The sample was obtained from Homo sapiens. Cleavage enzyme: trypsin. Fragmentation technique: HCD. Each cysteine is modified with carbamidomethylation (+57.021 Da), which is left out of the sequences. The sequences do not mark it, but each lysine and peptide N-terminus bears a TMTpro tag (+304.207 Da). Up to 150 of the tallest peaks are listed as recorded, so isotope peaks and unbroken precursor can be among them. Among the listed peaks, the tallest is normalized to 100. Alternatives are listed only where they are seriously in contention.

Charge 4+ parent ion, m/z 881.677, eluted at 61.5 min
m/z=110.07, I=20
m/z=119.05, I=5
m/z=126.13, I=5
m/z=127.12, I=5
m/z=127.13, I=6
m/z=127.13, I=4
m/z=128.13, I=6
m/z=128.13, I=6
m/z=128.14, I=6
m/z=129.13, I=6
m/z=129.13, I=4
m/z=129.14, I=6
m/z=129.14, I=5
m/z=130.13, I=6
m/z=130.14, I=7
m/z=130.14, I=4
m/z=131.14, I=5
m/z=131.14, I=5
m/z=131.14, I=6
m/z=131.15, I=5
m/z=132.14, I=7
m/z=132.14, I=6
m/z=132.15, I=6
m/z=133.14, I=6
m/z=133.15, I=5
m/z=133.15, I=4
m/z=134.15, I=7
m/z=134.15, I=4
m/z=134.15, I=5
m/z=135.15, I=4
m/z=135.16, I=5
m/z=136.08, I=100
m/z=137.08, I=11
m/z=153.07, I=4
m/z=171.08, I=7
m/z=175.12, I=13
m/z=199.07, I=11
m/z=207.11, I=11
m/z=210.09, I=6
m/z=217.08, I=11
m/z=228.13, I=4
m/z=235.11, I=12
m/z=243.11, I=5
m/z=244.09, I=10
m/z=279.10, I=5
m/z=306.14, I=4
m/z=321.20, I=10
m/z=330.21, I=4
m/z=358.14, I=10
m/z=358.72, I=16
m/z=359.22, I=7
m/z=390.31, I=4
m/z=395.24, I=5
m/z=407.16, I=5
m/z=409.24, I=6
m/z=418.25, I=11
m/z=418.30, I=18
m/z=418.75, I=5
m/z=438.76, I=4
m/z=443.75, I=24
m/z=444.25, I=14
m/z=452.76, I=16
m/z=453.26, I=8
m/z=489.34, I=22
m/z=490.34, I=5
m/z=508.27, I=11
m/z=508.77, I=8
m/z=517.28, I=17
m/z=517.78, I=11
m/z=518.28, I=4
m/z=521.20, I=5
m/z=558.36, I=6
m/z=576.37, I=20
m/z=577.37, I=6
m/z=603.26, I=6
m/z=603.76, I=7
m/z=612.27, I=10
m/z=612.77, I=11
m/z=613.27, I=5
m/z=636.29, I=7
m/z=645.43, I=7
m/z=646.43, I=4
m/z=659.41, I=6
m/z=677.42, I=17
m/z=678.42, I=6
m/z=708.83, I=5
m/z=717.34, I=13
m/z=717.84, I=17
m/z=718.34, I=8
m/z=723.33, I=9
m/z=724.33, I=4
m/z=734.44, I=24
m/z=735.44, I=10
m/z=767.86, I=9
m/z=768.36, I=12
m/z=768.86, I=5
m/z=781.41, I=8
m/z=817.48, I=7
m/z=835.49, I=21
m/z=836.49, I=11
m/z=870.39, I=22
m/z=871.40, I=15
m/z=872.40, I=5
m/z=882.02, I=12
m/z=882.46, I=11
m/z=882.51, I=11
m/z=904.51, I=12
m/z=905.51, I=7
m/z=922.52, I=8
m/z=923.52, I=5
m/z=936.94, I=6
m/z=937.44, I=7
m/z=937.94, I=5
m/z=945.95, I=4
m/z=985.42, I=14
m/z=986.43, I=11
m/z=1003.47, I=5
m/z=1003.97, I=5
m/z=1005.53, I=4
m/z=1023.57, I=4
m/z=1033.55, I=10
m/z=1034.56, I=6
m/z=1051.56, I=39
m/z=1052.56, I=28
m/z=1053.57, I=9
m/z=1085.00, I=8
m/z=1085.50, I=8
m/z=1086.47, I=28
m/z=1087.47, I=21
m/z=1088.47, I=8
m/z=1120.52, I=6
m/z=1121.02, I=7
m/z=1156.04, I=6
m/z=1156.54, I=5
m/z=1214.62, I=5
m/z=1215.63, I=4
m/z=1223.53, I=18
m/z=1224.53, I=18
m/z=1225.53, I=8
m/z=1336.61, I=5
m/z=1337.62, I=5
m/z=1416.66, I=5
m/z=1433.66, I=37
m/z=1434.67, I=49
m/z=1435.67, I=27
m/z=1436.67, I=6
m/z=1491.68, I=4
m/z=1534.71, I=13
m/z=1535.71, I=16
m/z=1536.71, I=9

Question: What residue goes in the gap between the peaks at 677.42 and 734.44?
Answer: Observed difference: 57.02. Matching residue: glycine (G). Residue mass: 57.02.

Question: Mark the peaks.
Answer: 175.12 -> y1 +R | 636.29 -> y6 | 723.33 -> y7 +S | 870.39 -> y8 +F | 985.42 -> y9 +D | 1086.47 -> y10 +T | 1223.53 -> y11 +H | 612.27 -> y11^2 | 1336.61 -> y12 +L | 1433.66 -> y13 +P | 717.34 -> y13^2 | 1534.71 -> y14 +T | 767.86 -> y14^2 | 418.30 -> b1 +L | 489.34 -> b2 +A | 576.37 -> b3 +S | 677.42 -> b4 +T | 734.44 -> b5 +G | 835.49 -> b6 +T | 922.52 -> b7 +S | 1051.56 -> b8 +E | 1214.62 -> b9 +Y | 603.26 -> y11-H2O^2 | 936.94 -> y17-NH3^2 | 558.36 -> b3-H2O | 659.41 -> b4-H2O | 817.48 -> b6-H2O | 904.51 -> b7-H2O | 1033.55 -> b8-H2O | 390.31 -> a1 | 1023.57 -> a8 | 199.07 -> internal-SE-H2O | 207.11 -> internal-YA-CO | 217.08 -> internal-SE | 228.13 -> internal-NI | 235.11 -> internal-YA | 243.11 -> internal-QN | 244.09 -> internal-DQ | 279.10 -> internal-YD | 306.14 -> internal-YAA | 358.14 -> internal-DQN | 407.16 -> internal-YDQ | 521.20 -> internal-YDQN | 110.07 -> Imm-H | 136.08 -> Imm-Y | 126.13 -> reporter | 127.12 -> reporter | 127.13 -> reporter | 127.13 -> reporter | 128.13 -> reporter | 128.13 -> reporter | 128.14 -> reporter | 129.13 -> reporter | 129.13 -> reporter | 129.14 -> reporter | 129.14 -> reporter | 130.13 -> reporter | 130.14 -> reporter | 130.14 -> reporter | 131.14 -> reporter | 131.14 -> reporter | 131.14 -> reporter | 131.15 -> reporter | 132.14 -> reporter | 132.14 -> reporter | 132.15 -> reporter | 133.14 -> reporter | 133.15 -> reporter | 133.15 -> reporter | 134.15 -> reporter | 134.15 -> reporter | 134.15 -> reporter | 135.15 -> reporter | 135.16 -> reporter | 137.08 -> Imm-Y 13C | 490.34 -> b2 13C | 577.37 -> b3 13C | 603.76 -> y11-H2O^2 13C | 612.77 -> y11^2 13C | 613.27 -> y11^2 13C2 | 678.42 -> b4 13C | 717.84 -> y13^2 13C | 718.34 -> y13^2 13C2 | 724.33 -> y7 13C | 735.44 -> b5 13C | 768.36 -> y14^2 13C | 768.86 -> y14^2 13C2 | 836.49 -> b6 13C | 871.40 -> y8 13C | 872.40 -> y8 13C2 | 905.51 -> b7-H2O 13C | 923.52 -> b7 13C | 937.44 -> y17-NH3^2 13C | 937.94 -> y17-NH3^2 13C2 | 986.43 -> y9 13C | 1034.56 -> b8-H2O 13C | 1052.56 -> b8 13C | 1053.57 -> b8 13C2 | 1087.47 -> y10 13C | 1088.47 -> y10 13C2 | 1215.63 -> b9 13C | 1224.53 -> y11 13C | 1225.53 -> y11 13C2 | 1337.62 -> y12 13C | 1434.67 -> y13 13C | 1435.67 -> y13 13C2 | 1436.67 -> y13 13C3 | 1535.71 -> y14 13C | 1536.71 -> y14 13C2

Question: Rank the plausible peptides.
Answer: LASTGTSEYAAYDQNITPLHTDFSGSSTER
Conf.: 0.99
Lower-ranked matches: none

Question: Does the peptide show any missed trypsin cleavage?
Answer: None present.